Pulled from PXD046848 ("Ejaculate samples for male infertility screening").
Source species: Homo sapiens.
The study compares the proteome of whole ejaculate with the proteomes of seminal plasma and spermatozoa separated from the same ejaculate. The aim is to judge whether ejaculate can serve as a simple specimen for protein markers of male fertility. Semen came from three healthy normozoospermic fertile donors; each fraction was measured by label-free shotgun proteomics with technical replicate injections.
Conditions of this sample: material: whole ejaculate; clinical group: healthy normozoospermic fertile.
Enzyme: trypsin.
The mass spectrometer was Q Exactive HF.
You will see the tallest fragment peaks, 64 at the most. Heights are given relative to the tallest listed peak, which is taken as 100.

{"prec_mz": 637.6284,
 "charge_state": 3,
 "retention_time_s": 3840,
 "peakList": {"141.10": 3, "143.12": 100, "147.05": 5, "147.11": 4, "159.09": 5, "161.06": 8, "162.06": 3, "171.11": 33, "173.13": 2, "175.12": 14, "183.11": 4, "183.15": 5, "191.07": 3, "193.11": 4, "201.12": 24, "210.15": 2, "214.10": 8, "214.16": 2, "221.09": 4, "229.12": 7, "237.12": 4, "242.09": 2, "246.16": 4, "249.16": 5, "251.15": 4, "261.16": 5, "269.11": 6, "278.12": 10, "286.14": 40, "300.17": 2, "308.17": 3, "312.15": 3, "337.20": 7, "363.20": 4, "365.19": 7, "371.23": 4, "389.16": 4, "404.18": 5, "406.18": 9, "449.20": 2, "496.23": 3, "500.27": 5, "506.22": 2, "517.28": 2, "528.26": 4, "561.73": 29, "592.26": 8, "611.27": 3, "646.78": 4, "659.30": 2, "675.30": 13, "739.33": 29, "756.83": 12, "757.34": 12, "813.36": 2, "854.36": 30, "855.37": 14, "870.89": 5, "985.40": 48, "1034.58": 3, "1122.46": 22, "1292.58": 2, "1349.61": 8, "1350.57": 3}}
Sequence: GLDLYGGLHMDFWC[+57.0215]AR
Confidence in the match: very high
Other candidates: none
Molecular formula: C86H123N23O23S2
Calculated monoisotopic mass: 1909.8604 Da
Precursor mass error: +1.6 ppm
Share of listed intensity explained: 75%
Bond coverage: 13 of 15
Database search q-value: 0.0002
From protein: Acrosin-binding protein (ACRBP, Q8NEB7)
Protein positions: 430-445
Taxon: Homo sapiens
Neutral mass: 1909.863 Da
Peptide ends: one end was not made by the enzyme
Order taken from the database: G1-L2, G7-L8
Identified fragments:
143.12	a2
159.09	immonium W
171.11	b2
175.12	y1
201.12	int. LD-CO
221.09	int. YG
229.12	int. LD
246.16	y2
251.15	int. LH
278.12	int. YGG
286.14	b3
308.17	int. GLH
365.19	int. GGLH
389.16	y3-NH3
406.18	y3
449.20	int. DLYG
561.73	y8 2+
592.26	y4
646.78	y10 2+
675.30	y11 2+
739.33	y5
756.83	y12 2+
813.36	y13 2+
854.36	y6
870.89	y14 2+
985.40	y7
1122.46	y8
1292.58	y10
1349.61	y11